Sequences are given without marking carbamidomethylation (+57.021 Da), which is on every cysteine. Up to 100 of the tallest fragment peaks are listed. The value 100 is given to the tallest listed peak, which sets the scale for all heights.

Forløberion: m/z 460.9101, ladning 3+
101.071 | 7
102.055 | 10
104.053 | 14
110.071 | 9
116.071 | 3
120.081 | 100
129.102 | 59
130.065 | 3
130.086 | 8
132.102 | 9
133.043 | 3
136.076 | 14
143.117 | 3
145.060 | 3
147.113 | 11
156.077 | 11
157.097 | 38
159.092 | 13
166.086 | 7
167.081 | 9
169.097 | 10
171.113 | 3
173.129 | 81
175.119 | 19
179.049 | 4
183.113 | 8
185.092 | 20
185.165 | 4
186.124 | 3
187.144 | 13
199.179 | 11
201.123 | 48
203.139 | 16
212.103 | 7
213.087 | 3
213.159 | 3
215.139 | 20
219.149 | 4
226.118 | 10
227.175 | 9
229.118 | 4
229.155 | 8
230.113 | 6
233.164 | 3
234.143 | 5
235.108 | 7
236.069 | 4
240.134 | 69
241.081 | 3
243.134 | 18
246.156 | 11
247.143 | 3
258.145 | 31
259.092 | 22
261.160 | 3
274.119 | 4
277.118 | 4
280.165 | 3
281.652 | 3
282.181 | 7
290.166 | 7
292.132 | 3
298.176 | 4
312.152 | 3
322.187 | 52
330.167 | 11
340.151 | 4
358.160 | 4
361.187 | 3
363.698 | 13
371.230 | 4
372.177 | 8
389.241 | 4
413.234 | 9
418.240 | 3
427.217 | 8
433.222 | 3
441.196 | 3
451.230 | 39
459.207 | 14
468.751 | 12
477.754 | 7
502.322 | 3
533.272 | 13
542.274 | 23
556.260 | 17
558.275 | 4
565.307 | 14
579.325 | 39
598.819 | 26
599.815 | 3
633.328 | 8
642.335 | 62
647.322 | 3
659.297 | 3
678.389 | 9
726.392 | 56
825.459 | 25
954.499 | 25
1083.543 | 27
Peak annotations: y1 (175.119), y2 (322.187), y3 (451.230), y3(2+) (226.118), y4 (579.325), y4(2+) (290.166), y5 (726.392), y5(2+) (363.698), y6 (825.459), y6(2+) (413.234), y7 (954.499), y7(2+) (477.754), y8 (1083.543), y8(2+) (542.274), y9(2+) (598.819), y10(2+) (642.335), b2 (185.092), b3 (298.176), b4 (427.217), b5 (556.260), y3-H2O (433.222), y4-NH3(2+) (281.652), y7-H2O(2+) (468.751), y8-H2O(2+) (533.272), y10-H2O(2+) (633.328), b2-H2O (167.081), b3-H2O (280.165), a2 (157.097), SL-CO internal (173.129), SL-H2O internal (183.113), SL internal (201.123), LE-CO internal (215.139), VF-CO internal (219.149), EV internal (229.118), KE-H2O internal (240.134), EE-H2O internal (241.081), LE internal (243.134), VF internal (247.143), KE internal (258.145), EE internal (259.092), EF internal (277.118), SLE-H2O internal (312.152), SLE internal (330.167), EEV-H2O internal (340.151), EEV internal (358.160), LEE internal (372.177), SLEE internal (459.207), imm. E (102.055), imm. F (120.081)
Interpretation: PSLEEVFKEFR
Match confidence: near certain
Modified residues: none
Theoretical neutral mass: 1379.7085 Da
Source protein: Dynamin N-terminal domain-containing protein (NEMVEDRAFT_v1g237989, A7RG14)
Taxon: Nematostella vectensis
Neutral mass: 1379.708 Da

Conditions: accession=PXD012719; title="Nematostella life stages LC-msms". The origin of the sample is Nematostella vectensis. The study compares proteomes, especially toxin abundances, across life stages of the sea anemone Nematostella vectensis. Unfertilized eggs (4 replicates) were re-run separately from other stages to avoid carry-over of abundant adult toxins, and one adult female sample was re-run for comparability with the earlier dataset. The protein sample was treated with trypsin for digestion. The measurements used Q Exactive as the mass spectrometer and HCD for fragmentation.